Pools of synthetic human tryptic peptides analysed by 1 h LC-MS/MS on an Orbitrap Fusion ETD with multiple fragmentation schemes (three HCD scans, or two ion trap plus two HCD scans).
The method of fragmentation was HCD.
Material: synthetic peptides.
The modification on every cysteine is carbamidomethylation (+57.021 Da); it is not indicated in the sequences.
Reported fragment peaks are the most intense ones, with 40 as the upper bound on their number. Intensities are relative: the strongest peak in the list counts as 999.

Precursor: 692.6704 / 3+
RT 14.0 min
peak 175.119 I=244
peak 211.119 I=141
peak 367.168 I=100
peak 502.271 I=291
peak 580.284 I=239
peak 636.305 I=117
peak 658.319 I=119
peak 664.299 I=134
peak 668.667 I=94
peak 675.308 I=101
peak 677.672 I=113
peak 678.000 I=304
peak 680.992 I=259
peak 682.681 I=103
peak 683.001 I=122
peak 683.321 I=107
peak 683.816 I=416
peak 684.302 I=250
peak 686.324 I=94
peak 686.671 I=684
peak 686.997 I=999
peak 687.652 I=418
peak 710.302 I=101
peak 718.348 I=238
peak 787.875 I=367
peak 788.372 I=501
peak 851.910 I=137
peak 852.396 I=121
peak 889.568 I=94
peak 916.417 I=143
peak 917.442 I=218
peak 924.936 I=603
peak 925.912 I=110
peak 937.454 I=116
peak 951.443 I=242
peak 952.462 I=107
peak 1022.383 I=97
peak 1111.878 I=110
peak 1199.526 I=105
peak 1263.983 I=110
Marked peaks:
| m/z | ion |
|---|---|
| 175.119 | y1 +R |
| 502.271 | y4 +QQA |
| 718.348 | y6 +SE |
| 917.442 | y8 +QA |
| 788.372 | y14^2+ |
| 924.936 | y16^2+ +SW |
| 580.284 | b10^2+ |
| 787.875 | b14^2+ |
| 851.910 | b15^2+ +Q |
| 951.443 | b17^2+ +QA |
| 916.417 | y16-NH3^2+ |
| 211.119 | b2-NH3 |
| 686.671 | precursor-H2O^3+ |
| 686.997 | precursor-NH3^3+ |
Call: ARSWSRGTQEQASEQQAR
Estimated probability: 90%
Modified residues: none | Molecular formula: C83H134N32O31 | Calculated monoisotopic mass: 2074.9893 Da | Precursor error: +0.0 ppm | Bonds covered: 7 of 17